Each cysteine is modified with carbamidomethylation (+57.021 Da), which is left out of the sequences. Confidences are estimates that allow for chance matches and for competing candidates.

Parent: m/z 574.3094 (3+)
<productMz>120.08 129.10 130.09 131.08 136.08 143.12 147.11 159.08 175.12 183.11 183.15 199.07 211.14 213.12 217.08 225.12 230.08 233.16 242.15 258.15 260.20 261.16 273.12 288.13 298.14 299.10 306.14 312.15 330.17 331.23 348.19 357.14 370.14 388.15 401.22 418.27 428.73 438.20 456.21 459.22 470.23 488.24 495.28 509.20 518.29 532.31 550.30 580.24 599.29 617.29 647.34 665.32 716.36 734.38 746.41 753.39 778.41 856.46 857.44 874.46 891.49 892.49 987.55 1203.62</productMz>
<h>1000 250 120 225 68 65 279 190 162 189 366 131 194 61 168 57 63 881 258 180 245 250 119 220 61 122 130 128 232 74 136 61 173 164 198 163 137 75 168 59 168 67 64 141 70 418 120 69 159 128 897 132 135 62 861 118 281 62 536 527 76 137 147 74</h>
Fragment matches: y1 +K (147.11), y2 +L (260.20), y3 +A (331.23), y4 +S (418.27), y5 +N (532.31), y6 +D (647.34), y7 +V (746.41), y8 +Q (874.46), y9 +I (987.55), y11 +SE (1203.62), b2 +LF (261.16), b3 +S (348.19), b5 +AV (518.29), b7 +SE (734.38), y1-H2O (129.10), y1-NH3 (130.09), y5-NH3^2+ (258.15), y8-NH3 (857.44), y8-H2O^2+ (428.73), b4-H2O (401.22), b7-H2O (716.36), a2 (233.16), SE-H2O internal (199.07), SE internal (217.08), DN internal (230.08), IQ internal (242.15), NSA internal (273.12), FSA-H2O internal (288.13), FSA internal (306.14), DNSA internal (388.15), immonium F (120.08)
Match: LFSAVSEIQVDNSALK
Estimated probability: 99%
Runners-up: none
PTMs: none; Molecular formula: C76H125N19O26; Error: +1.2 ppm; Intensity explained: 67%; Cleavages seen: 12 of 15; Precursor neutral mass: 1719.906 Da; Residues the ladder does not order: L1-F2, A4-V5, S6-E7
Probably mixed in: SAPLIDFVER, charge 2, m/z 573.81; its peaks: b2 (159.08), y1 (175.12), y4 (550.30), y5 (665.32), y6 (778.41), y7 (891.49)

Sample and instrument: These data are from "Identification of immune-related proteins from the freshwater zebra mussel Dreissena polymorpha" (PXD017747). The sample is from Dreissena polymorpha. The digest was prepared with trypsin. Note that the instrument was Q Exactive HF.